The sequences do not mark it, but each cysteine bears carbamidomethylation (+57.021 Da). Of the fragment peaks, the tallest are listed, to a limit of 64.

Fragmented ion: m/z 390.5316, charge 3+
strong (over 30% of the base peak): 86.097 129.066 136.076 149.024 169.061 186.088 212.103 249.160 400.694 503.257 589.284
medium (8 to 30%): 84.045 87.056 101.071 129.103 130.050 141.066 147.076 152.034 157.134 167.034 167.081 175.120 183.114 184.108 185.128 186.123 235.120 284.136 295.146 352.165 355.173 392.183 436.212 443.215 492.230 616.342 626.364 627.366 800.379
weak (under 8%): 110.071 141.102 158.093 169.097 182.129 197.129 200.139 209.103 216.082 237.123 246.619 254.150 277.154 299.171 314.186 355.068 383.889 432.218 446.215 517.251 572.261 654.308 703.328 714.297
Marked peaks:
b10-H2O 2+	503.257
y5	589.284
b2	186.088
internal PN	212.103
y7 2+	400.694
b2-NH3	169.061
L/I immonium	86.097
y1-H2O	129.066
y1	147.076
internal LA-CO	157.134
y2	284.136
Q-NH3 immonium	84.045
y8 2+	436.212
y1-NH3	130.050
y7	800.379
y3	355.173
internal PN-CO	184.108
Q immonium	101.071
y5 2+	295.146
y4	492.230
internal LA	185.128
y7-NH3 2+	392.183
y6 2+	352.165
N immonium	87.056
internal PH	235.120
internal PHAH	443.215
y6	703.328
internal AP-CO	141.102
a2	158.093
internal HA	209.103
internal AP	169.097
H immonium	110.071
internal PNPHAH	654.308
internal PNPHA	517.251
b3	299.171
y4 2+	246.619
internal PNPH	446.215
y5-NH3	572.261
Candidate: GQLAPNPHAHQ [very strong]
Elemental formula: C50H76N18O15
Error: -0.7 ppm
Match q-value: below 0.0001
Species: Frankia alni
Observed mass: 1168.573 Da
Order not shown by the fragments: G1-Q2

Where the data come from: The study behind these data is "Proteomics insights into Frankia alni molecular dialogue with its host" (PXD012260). Taxon: Frankia alni ACN14a. Conditions of this sample: strain: ACN14a. Peptides were generated by digestion with trypsin. Acquisition was done on Q Exactive.